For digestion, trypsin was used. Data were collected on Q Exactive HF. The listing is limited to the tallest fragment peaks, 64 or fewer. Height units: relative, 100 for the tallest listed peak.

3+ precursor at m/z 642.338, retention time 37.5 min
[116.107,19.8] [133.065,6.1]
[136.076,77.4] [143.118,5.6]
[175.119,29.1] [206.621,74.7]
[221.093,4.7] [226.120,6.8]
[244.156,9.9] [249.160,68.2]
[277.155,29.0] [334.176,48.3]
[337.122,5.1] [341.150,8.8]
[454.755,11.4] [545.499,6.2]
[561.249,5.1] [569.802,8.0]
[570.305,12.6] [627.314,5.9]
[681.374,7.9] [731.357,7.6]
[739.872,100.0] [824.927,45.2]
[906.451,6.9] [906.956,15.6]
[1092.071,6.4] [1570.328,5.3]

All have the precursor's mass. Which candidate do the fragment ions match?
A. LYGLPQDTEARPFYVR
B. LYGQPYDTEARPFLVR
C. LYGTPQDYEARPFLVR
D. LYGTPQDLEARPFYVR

(A)
b and y ions matched: 10 for A, 5 for B, 5 for C and 7 for D.

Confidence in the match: high
What each peak is: 136.076 -> Y immonium; 175.119 -> y1; 221.093 -> internal YG; 226.120 -> internal PQ; 249.160 -> a2; 277.155 -> b2; 334.176 -> b3; 454.755 -> y7 2+; 569.802 -> y9 2+; 627.314 -> y10 2+; 681.374 -> y5; 731.357 -> y12-NH3 2+; 739.872 -> y12 2+; 824.927 -> y14 2+; 906.451 -> y15 2+